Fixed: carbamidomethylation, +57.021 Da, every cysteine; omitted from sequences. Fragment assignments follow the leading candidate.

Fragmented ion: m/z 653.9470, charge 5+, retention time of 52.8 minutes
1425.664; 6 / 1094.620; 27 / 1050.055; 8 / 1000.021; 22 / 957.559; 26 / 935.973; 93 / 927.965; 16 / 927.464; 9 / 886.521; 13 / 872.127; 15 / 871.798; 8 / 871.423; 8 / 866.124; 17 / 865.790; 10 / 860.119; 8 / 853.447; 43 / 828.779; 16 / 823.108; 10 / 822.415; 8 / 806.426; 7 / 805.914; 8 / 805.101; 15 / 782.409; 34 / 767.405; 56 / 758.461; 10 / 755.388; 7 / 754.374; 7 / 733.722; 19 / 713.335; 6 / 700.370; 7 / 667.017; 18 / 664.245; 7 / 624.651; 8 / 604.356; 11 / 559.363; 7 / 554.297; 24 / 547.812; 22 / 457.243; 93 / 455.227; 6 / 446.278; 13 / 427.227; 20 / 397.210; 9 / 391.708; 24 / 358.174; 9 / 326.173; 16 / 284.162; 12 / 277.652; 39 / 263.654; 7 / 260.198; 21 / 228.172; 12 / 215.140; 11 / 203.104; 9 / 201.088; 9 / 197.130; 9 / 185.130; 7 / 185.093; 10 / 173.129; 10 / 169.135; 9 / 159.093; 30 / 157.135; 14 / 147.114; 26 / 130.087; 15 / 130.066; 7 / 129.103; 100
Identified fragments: 147.114 y1; 260.198 y2; 446.278 y3; 559.363 y4; 758.461 y6; 886.521 y7; 957.559 y8; 1094.620 y9; 547.812 y9(2+); 604.356 y10(2+); 805.914 y13(2+); 935.973 y15(2+); 1000.021 y16(2+); 667.017 y16(3+); 733.722 y18(3+); 767.405 y19(3+); 805.101 y20(3+); 828.779 y21(3+); 871.798 y22(3+); 358.174 b3; 457.243 b4; 554.297 b5; 277.652 b5(2+); 782.409 b7; 391.708 b7(2+); 853.447 b8; 427.227 b8(2+); 129.103 y1-18; 130.087 y1-17; 927.464 y15-17(2+); 157.135 int AL-28; 169.135 int VP-28; 185.093 int TT-18; 185.130 int AL; 197.130 int VP; 201.088 int EA; 203.104 int TT; 215.140 int LT; 228.172 int VK; 326.173 int PVE; 397.210 int PVEA; 664.245 int PYCNE; 159.093 immonium W; 872.127 y22(3+) 13C; 927.965 y15-17(2+) 13C
Putative peptide: NKDVPVEALTTVKPYCNEIHAQAQLWLK (high)
Formula: C147H233N39O43S; Error: +0.6 ppm; Measured neutral mass: 3264.699 Da

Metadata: The proteins had been digested by trypsin. Instrument: Orbitrap Exploris 480 (fragmentation by HCD).